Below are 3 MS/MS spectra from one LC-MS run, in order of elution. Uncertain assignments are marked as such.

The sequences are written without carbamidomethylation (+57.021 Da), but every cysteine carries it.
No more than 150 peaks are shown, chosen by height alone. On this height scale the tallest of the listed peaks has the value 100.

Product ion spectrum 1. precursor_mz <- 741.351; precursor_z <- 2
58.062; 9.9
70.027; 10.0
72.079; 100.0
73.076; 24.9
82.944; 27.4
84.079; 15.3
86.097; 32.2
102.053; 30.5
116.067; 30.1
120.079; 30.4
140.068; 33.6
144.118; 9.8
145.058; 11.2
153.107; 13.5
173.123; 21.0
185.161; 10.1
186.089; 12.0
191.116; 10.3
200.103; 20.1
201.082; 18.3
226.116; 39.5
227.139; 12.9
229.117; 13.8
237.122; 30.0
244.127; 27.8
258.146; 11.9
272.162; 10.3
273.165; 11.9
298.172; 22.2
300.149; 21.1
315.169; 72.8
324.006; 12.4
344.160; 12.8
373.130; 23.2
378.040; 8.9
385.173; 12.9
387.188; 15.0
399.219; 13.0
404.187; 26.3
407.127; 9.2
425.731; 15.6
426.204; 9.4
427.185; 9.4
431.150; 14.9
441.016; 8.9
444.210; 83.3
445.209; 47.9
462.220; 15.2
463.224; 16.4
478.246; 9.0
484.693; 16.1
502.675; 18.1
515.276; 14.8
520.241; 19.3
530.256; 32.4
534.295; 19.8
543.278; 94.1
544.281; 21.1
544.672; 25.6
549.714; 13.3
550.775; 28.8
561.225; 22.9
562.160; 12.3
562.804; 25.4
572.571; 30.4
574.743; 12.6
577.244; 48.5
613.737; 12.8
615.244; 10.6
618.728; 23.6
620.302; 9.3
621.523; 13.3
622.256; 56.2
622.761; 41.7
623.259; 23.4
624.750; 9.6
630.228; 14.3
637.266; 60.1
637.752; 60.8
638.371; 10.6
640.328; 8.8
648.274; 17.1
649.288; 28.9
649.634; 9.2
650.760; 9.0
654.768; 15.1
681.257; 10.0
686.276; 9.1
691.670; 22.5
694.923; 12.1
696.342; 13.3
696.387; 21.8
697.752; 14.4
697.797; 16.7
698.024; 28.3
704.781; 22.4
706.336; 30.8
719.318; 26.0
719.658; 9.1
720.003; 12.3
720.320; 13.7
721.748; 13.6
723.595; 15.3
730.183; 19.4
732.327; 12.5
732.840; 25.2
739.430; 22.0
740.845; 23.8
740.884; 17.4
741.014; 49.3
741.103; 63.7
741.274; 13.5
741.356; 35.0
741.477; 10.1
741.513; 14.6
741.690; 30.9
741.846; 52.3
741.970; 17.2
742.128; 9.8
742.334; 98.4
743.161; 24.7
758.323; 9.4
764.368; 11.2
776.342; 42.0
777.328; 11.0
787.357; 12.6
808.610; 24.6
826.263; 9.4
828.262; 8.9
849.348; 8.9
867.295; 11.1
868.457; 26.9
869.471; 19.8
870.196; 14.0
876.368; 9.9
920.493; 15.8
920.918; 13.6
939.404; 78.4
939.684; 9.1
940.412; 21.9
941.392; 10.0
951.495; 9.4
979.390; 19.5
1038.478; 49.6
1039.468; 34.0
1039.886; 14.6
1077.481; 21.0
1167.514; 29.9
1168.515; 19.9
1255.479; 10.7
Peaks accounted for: y_4 at 462.220, y_5 at 577.244, y_6 at 648.274, y_7 at 719.318, y_8 at 776.342, y_9 at 939.404, y_10 at 1038.478, y_11 at 1167.514, b_1 at 145.058, b_2 at 244.127, b_3 at 315.169, b_4 at 444.210, b_5 at 543.278, b_6 at 706.336, b_11 at 1077.481, y_2-H2O at 258.146, y_3-H2O at 387.188, y_8-H2O at 758.323, b_2-H2O at 226.116, b_4-H2O at 426.204, prec-H2O^2 at 732.327, prec-NH3^2 at 732.840, GAA internal at 200.103, imm(V) at 72.079, imm(E) at 102.053, b_4+i at 445.209, b_5+i at 544.281, y_7+i at 720.320, y_9+i at 940.412, y_11+i at 1168.515
Top candidate: (+43.01)-TVAEVYGAADGEEK
Confidence: high
Mods: carbamylation on the N-terminus
Neutral mass: 1480.687 Da
Stretches of unproven order: E12-K14

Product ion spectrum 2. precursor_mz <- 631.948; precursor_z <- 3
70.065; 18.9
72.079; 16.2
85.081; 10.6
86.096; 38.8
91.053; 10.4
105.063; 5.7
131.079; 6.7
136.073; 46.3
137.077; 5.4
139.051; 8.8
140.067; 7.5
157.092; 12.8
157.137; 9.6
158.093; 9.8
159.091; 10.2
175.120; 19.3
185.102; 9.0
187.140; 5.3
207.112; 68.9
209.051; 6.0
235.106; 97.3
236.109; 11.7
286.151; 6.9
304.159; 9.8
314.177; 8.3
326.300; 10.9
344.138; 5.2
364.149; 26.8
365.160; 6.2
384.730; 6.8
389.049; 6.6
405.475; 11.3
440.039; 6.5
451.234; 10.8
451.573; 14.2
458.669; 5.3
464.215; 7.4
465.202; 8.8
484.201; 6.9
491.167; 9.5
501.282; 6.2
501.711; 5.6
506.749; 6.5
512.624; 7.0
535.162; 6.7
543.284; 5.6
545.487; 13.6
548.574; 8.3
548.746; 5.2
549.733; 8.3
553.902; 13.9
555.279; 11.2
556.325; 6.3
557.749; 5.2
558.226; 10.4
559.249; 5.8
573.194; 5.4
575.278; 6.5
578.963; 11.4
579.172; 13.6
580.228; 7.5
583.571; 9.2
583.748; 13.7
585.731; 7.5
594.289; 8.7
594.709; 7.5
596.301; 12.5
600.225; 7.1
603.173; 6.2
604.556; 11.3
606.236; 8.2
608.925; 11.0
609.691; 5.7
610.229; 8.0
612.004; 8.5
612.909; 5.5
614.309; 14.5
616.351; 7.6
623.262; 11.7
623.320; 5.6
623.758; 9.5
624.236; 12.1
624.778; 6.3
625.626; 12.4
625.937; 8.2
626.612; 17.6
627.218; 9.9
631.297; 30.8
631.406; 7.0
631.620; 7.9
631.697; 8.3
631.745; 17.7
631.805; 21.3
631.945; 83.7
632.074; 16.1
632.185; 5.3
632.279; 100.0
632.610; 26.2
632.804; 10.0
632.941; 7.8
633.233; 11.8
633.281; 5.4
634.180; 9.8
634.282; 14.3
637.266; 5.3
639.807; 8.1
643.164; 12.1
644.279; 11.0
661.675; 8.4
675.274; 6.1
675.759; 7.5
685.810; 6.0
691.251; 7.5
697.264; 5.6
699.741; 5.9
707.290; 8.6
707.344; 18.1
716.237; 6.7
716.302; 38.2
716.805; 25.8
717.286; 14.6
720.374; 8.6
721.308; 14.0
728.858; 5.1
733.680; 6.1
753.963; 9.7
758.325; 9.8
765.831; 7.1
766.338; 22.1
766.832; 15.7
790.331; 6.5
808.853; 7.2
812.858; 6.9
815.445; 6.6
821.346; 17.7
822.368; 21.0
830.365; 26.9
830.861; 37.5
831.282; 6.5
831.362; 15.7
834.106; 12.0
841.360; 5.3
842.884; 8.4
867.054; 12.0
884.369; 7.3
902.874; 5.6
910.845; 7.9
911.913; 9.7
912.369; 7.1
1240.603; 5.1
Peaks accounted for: y_1 at 175.120, y_2 at 304.159, y_3 at 451.234, y_5 at 707.344, y_7^2 at 465.202, y_9^2 at 557.749, y_10^2 at 623.262, y_11^2 at 716.302, y_12^2 at 765.831, y_13^2 at 830.365, y_14^2 at 911.913, b_2 at 235.106, b_3 at 364.149, y_1-NH3 at 158.093, y_2-H2O at 286.151, y_7-NH3 at 912.369, y_9-H2O^2 at 548.746, y_11-H2O^2 at 707.290, y_13-H2O^2 at 821.346, y_14-H2O^2 at 902.874, a_2 at 207.112, prec-H2O^3 at 625.937, prec^3 at 631.945, imm(V) at 72.079, imm(Y) at 136.073, imm(W) at 159.091, imm(Y)+i at 137.077, b_2+i at 236.109, y_10^2+i at 623.758, prec^3+i at 632.279, prec^3+2i at 632.610, prec^3+3i at 632.941, y_11^2+i at 716.805, y_13^2+i at 830.861, y_13^2+2i at 831.362
Top candidate: AYEVWMNAAEQQFER with a sodium ion in place of a proton (+21.982 Da) (unlocalised)
Confidence: high
Neutral mass: 1892.822 Da

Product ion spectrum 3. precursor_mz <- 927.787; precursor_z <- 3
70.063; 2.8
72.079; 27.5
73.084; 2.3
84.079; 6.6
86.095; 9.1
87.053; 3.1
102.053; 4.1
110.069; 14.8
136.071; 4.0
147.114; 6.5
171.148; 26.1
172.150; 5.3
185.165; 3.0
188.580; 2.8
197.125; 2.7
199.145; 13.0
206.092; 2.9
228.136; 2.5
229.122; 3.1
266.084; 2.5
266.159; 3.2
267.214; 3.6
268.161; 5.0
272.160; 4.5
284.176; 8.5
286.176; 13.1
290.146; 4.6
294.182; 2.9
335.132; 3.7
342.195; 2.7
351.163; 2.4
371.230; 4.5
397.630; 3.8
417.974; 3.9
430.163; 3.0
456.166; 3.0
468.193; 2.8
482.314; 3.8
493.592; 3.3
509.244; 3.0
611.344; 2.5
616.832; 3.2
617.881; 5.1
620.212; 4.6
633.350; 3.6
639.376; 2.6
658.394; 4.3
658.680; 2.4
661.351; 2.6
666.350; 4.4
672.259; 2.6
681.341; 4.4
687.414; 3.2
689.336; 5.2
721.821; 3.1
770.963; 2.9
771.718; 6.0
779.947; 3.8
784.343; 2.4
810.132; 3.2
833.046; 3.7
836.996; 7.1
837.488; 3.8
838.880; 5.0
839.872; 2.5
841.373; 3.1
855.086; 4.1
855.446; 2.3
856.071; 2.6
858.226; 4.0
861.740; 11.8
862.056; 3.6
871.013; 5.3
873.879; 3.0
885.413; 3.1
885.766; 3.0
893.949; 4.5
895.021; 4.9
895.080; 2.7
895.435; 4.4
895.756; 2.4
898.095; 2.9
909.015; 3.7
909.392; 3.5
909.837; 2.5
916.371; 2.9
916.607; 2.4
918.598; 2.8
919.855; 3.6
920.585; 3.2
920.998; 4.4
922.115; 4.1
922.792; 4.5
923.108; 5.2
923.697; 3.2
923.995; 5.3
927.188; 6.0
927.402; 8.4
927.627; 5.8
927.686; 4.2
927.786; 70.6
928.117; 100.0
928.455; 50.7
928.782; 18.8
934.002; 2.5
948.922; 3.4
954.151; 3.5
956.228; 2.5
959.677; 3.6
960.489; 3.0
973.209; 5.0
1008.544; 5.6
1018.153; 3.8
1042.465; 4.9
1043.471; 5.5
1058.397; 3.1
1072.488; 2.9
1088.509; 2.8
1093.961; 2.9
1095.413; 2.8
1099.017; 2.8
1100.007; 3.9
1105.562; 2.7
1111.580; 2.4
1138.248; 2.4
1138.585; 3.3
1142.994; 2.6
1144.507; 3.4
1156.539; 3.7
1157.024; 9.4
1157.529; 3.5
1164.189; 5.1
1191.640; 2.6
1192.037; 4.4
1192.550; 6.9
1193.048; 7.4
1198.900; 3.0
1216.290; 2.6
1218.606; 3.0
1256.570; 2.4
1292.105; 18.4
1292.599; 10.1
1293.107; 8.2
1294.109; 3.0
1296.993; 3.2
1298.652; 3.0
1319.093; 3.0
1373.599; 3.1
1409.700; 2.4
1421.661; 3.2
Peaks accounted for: y_1 at 147.114, y_2 at 284.176, y_5 at 639.376, y_9 at 1105.562, y_10 at 1256.570, y_12^2 at 721.821, y_17^2 at 1042.465, y_18^2 at 1099.017, y_19^2 at 1156.539, y_20^2 at 1192.037, y_22^2 at 1292.105, y_22^3 at 861.740, b_2 at 199.145, b_3 at 286.176, b_10 at 1111.580, b_15^2 at 838.880, y_2-H2O at 266.159, b_3-H2O at 268.161, b_12-H2O^2 at 661.351, a_2 at 171.148, prec-NH3^3 at 922.115, prec^3 at 927.786, SLA internal at 272.160, VSLA internal at 371.230, imm(V) at 72.079, imm(L/I) at 86.095, imm(E) at 102.053, imm(H) at 110.069, a_2+i at 172.150, prec^3+i at 928.117, prec^3+2i at 928.455, prec^3+3i at 928.782, y_22^2+i at 1292.599, y_22^2+2i at 1293.107
Top candidate: VVSLADIFEHVEGEEFGDFIELHK, carrying a sodium ion in place of a proton (+21.982 Da) at an undetermined site
Confidence: low
Neutral mass: 2780.339 Da

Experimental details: Sampled organism(s): Haloferax mediterranei ATCC 33500. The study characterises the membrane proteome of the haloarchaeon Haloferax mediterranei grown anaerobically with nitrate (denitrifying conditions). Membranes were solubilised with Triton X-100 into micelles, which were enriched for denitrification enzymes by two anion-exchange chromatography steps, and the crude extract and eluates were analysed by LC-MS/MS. The sample: strain: R-4 (ATCC 33500); material: membrane fraction (detergent micelles); genotype: wild type; treatment: anaerobic with 50 mM nitrate (denitrifying); time: 6 days anaerobic incubation; medium: 20% salt water with 0.5% yeast extract; extract: Triton X-100 solubilised membrane proteins; method: reversed-phase peptide LC, positive ESI QTOF, Auto MS/MS. Peptides were produced with trypsin as the protease. Dissociation method: CID.